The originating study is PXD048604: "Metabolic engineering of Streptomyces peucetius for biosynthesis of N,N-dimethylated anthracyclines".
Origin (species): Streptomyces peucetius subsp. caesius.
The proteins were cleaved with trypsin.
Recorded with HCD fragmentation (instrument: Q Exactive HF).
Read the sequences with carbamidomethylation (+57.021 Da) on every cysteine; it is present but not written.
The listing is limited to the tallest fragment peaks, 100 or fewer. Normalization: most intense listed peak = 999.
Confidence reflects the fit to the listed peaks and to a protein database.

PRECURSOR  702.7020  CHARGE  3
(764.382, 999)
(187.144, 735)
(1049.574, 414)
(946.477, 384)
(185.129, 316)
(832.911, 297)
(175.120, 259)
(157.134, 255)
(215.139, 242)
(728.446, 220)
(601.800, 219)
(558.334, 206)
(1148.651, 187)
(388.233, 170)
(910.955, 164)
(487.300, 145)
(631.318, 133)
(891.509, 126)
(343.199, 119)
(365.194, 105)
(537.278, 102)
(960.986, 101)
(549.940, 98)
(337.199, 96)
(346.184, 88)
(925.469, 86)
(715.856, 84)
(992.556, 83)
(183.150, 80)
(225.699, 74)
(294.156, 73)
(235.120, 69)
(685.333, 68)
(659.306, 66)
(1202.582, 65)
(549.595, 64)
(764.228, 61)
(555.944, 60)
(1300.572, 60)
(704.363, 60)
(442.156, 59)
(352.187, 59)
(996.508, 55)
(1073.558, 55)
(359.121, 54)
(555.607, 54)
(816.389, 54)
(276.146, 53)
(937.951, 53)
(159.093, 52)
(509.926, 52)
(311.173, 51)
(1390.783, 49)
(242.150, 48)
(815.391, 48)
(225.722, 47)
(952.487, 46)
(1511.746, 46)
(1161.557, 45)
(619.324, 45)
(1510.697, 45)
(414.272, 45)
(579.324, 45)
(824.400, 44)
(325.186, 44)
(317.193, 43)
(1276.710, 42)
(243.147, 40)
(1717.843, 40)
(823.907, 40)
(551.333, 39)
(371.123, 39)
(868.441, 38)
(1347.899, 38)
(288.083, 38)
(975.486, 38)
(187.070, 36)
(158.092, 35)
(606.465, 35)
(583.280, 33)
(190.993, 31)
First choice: TIAGVHPIDEGAIEWEGRR
How sure: 0.90
Calculated monoisotopic mass: 2105.0654 Da
Cleavages seen: 11 of 18
Precursor neutral mass: 2105.084 Da
Fragment assignments: 175.12: y1 | 352.19: y5^2+ | 1073.56: y9 | 537.28: y9^2+ | 1202.58: y10 | 601.80: y10^2+ | 659.31: y11^2+ | 715.86: y12^2+ | 764.38: y13^2+ | 832.91: y14^2+ | 910.96: y16^2+ | 946.48: y17^2+ | 631.32: y17^3+ | 215.14: b2 | 343.20: b4 | 579.32: b6 | 158.09: y1-NH3 | 815.39: y6-NH3 | 823.91: y14-H2O^2+ | 824.40: y14-NH3^2+ | 937.95: y17-NH3^2+ | 325.19: b4-H2O | 187.14: a2 | 551.33: a6 | 157.13: IA-CO internal | 185.13: IA internal | 187.07: EG internal | 235.12: HP internal | 242.15: IAG internal | 294.16: GVH internal | 365.19: AGVH internal | 159.09: W immonium